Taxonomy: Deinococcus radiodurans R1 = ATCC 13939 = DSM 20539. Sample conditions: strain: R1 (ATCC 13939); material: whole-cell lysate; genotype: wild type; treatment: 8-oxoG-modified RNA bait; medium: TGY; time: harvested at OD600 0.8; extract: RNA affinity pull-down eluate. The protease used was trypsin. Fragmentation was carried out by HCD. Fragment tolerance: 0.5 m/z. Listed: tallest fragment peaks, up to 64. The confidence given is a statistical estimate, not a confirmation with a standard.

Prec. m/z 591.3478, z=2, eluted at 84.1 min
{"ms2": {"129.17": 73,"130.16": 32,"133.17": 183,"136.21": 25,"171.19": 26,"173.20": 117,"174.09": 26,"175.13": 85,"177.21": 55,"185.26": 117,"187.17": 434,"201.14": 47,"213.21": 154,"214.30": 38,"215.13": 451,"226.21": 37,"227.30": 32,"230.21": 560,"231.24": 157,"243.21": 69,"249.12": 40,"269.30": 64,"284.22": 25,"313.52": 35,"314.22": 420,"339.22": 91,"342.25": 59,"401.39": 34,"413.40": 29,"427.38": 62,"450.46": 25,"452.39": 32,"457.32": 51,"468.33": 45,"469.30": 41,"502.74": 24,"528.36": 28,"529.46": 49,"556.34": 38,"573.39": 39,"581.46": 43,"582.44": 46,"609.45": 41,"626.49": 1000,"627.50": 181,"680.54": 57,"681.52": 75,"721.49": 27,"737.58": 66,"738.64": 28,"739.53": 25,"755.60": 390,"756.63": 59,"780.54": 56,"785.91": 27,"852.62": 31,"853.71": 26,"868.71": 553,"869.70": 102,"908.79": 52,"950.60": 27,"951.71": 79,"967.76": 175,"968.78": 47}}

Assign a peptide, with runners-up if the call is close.
DVVIEPGALLR, 0.99

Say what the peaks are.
{"y1": 175.13, "y3": 401.39, "y5": 529.46, "y6": 626.49, "y7": 755.60, "y8": 868.71, "y9": 967.76, "b2": 215.13, "b3": 314.22, "b4": 427.38, "b5": 556.34, "y6-NH3": 609.45, "y7-H2O": 737.58, "y9-NH3": 950.60, "a2": 187.17, "y6 M+1": 627.50, "y7 M+1": 756.63, "y8 M+1": 869.70, "y9 M+1": 968.78}

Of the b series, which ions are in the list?
b2, b3, b4 and b5.

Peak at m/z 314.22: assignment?
Ion b3 is the peak at m/z 314.22: the first 3 residues (DVV), charge 1+.

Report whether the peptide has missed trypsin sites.
None present.